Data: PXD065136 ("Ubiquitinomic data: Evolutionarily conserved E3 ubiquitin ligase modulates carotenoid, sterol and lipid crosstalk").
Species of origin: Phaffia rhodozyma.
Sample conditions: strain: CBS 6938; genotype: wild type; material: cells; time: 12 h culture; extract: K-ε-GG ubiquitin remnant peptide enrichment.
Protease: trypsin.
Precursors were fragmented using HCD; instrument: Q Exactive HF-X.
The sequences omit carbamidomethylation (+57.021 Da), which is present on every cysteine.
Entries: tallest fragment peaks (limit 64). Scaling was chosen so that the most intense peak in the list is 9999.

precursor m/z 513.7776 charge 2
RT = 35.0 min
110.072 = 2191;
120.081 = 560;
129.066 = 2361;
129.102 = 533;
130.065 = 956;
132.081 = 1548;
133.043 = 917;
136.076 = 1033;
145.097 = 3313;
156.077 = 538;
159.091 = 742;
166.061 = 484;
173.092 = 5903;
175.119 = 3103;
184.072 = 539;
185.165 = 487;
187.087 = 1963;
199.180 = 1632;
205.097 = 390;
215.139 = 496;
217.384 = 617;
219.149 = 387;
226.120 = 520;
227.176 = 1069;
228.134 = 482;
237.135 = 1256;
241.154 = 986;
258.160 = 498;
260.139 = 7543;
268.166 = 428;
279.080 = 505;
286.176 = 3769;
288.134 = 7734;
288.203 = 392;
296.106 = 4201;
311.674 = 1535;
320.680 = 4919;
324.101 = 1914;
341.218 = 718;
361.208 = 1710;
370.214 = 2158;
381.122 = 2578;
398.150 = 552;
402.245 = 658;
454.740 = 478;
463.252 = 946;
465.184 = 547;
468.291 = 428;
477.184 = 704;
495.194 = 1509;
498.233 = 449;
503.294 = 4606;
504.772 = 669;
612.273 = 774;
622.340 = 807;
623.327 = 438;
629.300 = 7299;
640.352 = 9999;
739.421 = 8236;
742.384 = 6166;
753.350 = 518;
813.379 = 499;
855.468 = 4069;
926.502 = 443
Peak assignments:
y1 +R 175.12
y2 +L 288.20
y3 +N 402.25
y4 +T 503.29
y5 +H 640.35
y5++ 320.68
y6 +V 739.42
y6++ 370.21
y7++ +W 463.25
b2 +TW 288.13
y5-H2O 622.34
y5-NH3 623.33
y5-H2O++ 311.67
y6-H2O++ 361.21
y7-NH3++ 454.74
a2 260.14
p-H2O++ 504.77
internal NL 228.13
internal VH 237.14
immonium H 110.07
immonium W 159.09
Hits:
1. TWVHTNLR, probability 99%
PTMs: none | Precursor mass error: -0.0 ppm | Bonds covered: 7 of 7 | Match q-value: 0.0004 | Protein's organism: Phaffia rhodozyma | Precursor neutral mass: 1025.541 Da